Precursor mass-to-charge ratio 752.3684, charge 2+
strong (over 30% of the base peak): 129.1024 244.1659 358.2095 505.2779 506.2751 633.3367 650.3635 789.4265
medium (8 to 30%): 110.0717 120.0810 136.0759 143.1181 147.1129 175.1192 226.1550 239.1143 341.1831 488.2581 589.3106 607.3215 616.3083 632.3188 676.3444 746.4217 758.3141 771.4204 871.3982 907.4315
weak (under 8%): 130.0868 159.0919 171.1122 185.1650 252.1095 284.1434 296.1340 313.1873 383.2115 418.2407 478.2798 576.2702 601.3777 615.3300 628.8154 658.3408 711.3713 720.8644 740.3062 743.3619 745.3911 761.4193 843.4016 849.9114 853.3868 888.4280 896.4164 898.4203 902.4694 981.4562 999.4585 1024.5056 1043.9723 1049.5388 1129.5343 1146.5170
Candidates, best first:
#1 HTGPITC(+47.98)LQFNPK, 0.90
Modified residues: trioxidation on C7
Chemical formula: C65H102N18O21S
Precursor error: +2.3 ppm
Share of listed intensity explained: 70%
Backbone bonds with an ion: 10 of 12
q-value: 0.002
Species: Homo sapiens
Residues whose order the peaks leave open: H1-T2, P4-I5
Peak labels: 244.17 is y2, 358.21 is y3, 505.28 is y4, 633.34 is y5, 506.28 is b5, 129.10 is y1-H2O, 746.42 is y6, 239.11 is b2, 110.07 is imm(H), 147.11 is y1, 871.40 is b8, 758.31 is b7, 607.32 is b6, 589.31 is b6-H2O, 226.16 is y2-H2O, 341.18 is y3-NH3, 616.31 is y5-NH3, 488.26 is b5-H2O, 120.08 is imm(F), 999.46 is b9, 478.28 is a5, 130.09 is y1-NH3, 853.39 is b8-H2O, 1146.52 is b10, 296.13 is b3, 740.31 is b7-H2O, 576.27 is PITC(+47.98)L internal, 981.46 is b9-H2O, 843.40 is a8, 743.36 is precursor-H2O++

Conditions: The sample is from Homo sapiens. Experimental condition: material: anti-Flag immunoprecipitate from whole-cell lysate; extract: Flag affinity pull-down, SDS-PAGE gel bands. Protein digestion was performed with trypsin. Note that the data were acquired on Q Exactive HF with HCD fragmentation.